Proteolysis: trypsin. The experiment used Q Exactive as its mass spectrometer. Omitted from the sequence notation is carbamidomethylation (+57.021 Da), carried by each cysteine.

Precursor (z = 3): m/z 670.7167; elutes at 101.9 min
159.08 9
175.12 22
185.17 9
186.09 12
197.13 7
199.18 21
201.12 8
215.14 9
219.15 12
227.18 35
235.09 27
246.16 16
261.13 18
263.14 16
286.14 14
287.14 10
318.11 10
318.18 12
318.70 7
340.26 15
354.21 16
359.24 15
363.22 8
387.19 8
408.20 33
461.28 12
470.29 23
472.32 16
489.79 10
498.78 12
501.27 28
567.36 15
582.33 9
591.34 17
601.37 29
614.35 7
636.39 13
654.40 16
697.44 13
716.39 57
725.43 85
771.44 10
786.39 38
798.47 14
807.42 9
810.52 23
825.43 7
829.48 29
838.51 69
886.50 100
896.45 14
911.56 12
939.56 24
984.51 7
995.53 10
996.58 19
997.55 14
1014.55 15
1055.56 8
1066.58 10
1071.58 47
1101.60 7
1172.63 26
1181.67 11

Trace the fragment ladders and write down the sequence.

For precursor m/z 670.7167 and charge 3+: neutral mass 2009.128 Da.

y ions, from the C-terminus, starting at water plus a proton (19.018):
y1 175.12: +156.10 = R
y2 246.16: +71.04 = A
y3 359.24: +113.08 = L/I
y4 472.32: +113.08 = L/I
y5 601.37: +129.05 = E
y6 716.39: +115.02 = D
y7 829.48: +113.09 = L/I
y8 886.50: +57.02 = G
y9 1014.55: +128.05 = Q
y10 1071.58: +57.03 = G
y11 1172.63: +101.05 = T
Gap between the last y ion and the whole peptide (MH+): 837.51 = an unassigned stretch

Starting from a proton (1.007), the b series reads from the N-terminus:
b? 567.36: +566.35 = an unassigned stretch
b? 654.40: +87.04 = S
b? 725.43: +71.03 = A
b? 838.51: +113.08 = L/I
b? 939.56: +101.05 = T
b? 996.58: +57.02 = G
b? 1181.67: +185.09 = tentatively A + N, or G + Q, order unknown

Reading, N- to C-terminus: [566.35 Da]SALTGQGLDELLAR (unresolved stretches are given as masses). Any L could be I.

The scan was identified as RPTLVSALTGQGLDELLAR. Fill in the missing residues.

566.35 = RPTLV (calculated 566.354)
The peptide's calculated mass is 2009.127 Da.

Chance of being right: 99%
Peaks accounted for:
- internal-SA, 159.08
- y1, 175.12
- internal-GQ, 186.09
- internal-TL-H2O, 197.13
- internal-LL-CO, 199.18
- internal-TL, 215.14
- internal-LL, 227.18
- y2, 246.16
- internal-GLD, 286.14
- internal-TGQ, 287.14
- b6-H2O^2, 318.70
- b7-H2O^2, 354.21
- y3, 359.24
- b7^2, 363.22
- b9-H2O^2, 461.28
- b9^2, 470.29
- y4, 472.32
- b10-H2O^2, 489.79
- y9-H2O^2, 498.78
- b5, 567.36
- b12-H2O^2, 582.33
- b12^2, 591.34
- y5, 601.37
- b6-H2O, 636.39
- b6, 654.40
- a7, 697.44
- y6, 716.39
- b7, 725.43
- a8, 810.52
- y7, 829.48
- b8, 838.51
- y8, 886.50
- a9, 911.56
- b9, 939.56
- b10, 996.58
- y9, 1014.55
- y10, 1071.58
- y11, 1172.63
- b12, 1181.67